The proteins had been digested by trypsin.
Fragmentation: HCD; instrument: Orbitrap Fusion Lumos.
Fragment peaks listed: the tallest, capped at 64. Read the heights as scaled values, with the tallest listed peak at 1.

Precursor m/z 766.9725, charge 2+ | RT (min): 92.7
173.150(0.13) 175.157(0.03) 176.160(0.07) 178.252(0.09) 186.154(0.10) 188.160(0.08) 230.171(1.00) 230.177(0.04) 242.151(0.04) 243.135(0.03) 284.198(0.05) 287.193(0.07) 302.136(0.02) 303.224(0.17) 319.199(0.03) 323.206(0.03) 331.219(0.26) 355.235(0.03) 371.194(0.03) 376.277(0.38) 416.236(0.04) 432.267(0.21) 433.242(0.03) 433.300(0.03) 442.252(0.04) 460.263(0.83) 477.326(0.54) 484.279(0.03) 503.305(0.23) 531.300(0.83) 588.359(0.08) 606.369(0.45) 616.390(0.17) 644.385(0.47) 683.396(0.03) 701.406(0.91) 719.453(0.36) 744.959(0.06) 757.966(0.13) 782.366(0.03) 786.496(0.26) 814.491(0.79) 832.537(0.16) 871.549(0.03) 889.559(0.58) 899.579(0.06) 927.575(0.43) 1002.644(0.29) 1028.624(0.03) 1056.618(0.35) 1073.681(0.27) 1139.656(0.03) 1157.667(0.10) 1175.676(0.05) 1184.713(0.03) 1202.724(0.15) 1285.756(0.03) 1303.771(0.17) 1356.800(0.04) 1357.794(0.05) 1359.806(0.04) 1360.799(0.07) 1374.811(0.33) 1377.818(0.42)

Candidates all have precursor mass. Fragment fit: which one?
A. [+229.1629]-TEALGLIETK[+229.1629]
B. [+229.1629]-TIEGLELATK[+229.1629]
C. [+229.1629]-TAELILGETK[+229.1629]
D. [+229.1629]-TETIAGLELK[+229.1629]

Option A, [+229.1629]-TEALGLIETK[+229.1629]. Matched ions (b and y): 18 for A, 6 for B, 12 for C and 6 for D.

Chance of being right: 99%
Assigned peaks: cleaved tag at 230.171 | b5 at 701.406 | b2 at 460.263 | b3 at 531.300 | b6 at 814.491 | y6 at 889.559 | y2 at 477.326 | b4 at 644.385 | y3 at 606.369 | b7 at 927.575 | y1 at 376.277 | y4 at 719.453 | b8 at 1056.618 | y7 at 1002.644 | y8 at 1073.681 | b1 at 331.219 | a6 at 786.496 | a3 at 503.305 | a2 at 432.267 | a4 at 616.390 | a1 at 303.224 | y5 at 832.537 | y9 at 1202.724 | precursor-H2O++ at 757.966 | b9 at 1157.667 | y3-H2O at 588.359 | a7 at 899.579 | internal LGL at 284.198 | b2-H2O at 442.252 | internal ALG at 242.151 | y9-H2O at 1184.713 | y6-H2O at 871.549 | b9-H2O at 1139.656 | a8 at 1028.624 | internal ALGL at 355.235 | b5-H2O at 683.396 | internal EALG at 371.194 | internal IE at 243.135